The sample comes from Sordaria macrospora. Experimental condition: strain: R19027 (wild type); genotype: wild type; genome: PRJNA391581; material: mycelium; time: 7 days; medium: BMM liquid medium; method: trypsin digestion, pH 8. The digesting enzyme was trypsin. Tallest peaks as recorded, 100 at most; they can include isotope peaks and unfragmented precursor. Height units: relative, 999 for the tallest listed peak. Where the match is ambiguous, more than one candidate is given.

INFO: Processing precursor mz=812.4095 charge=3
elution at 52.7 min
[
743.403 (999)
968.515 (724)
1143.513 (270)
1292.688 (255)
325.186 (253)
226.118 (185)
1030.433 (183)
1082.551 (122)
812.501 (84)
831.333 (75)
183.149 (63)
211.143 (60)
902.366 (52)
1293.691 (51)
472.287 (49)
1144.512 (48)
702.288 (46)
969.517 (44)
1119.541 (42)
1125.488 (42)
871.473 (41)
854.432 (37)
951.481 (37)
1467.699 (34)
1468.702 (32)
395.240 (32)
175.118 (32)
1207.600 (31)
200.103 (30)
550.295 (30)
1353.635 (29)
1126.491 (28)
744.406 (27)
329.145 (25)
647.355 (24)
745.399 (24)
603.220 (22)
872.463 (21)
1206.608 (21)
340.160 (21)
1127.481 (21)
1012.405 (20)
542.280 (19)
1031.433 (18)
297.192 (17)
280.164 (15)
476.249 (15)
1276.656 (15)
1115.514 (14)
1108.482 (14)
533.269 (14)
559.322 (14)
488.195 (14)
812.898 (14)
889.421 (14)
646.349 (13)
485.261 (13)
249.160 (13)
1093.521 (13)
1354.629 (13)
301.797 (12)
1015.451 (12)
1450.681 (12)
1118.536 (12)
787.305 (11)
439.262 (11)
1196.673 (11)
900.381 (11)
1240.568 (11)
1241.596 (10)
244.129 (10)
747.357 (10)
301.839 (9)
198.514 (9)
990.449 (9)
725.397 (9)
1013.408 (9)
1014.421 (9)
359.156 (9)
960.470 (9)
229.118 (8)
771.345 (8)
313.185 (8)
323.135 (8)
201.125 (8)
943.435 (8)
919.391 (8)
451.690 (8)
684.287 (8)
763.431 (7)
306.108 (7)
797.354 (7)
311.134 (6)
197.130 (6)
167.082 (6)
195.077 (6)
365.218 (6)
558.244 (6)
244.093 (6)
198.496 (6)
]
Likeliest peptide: DKDEDVEAQIPLNPQPSSPTVR
Chance of being right: 99%
Lower-ranked matches: none in contention
Mods: none | Theoretical neutral mass: 2434.1976 Da | Explained intensity: 86% | Measured neutral mass: 2434.207 Da | Residues whose order the peaks leave open: D1-K2, P19-V21
Identified fragments: y1 (175.12); internal IP-28 (183.15); internal AQ (200.10); internal TV (201.13); internal IP (211.14); b2-18 (226.12); internal VE (229.12); b2 (244.13); y5^2 (280.16); internal EAQ-18 (311.13); internal AQI (313.19); internal PLN (325.19); internal EAQ (329.15); internal NPQ (340.16); b3 (359.16); b8^2 (451.69); y4 (472.29); y9-17^2 (476.25); b4 (488.20); y10-17^2 (533.27); internal PLNPQ (550.30); y5 (559.32); b5 (603.22); y6 (646.35); b6-18 (684.29); b6 (702.29); y7-18 (725.40); y7 (743.40); y7 M+1 (744.41); b7 (831.33); y8-17 (854.43); y8 (871.47); b8 (902.37); y9-17 (951.48); y9 (968.52); y9 M+1 (969.52); b9-18 (1012.41); b9-18 M+1 (1013.41); b9 (1030.43); b9 M+1 (1031.43); y10 (1082.55); a10 (1115.51); b10-18 (1125.49); b10-18 M+1 (1126.49); b10 (1143.51); b10 M+1 (1144.51); b11 (1240.57); y12 (1292.69); y12 M+1 (1293.69); b12 (1353.64); b12 M+1 (1354.63); b13-17 (1450.68); b13 (1467.70); b13 M+1 (1468.70)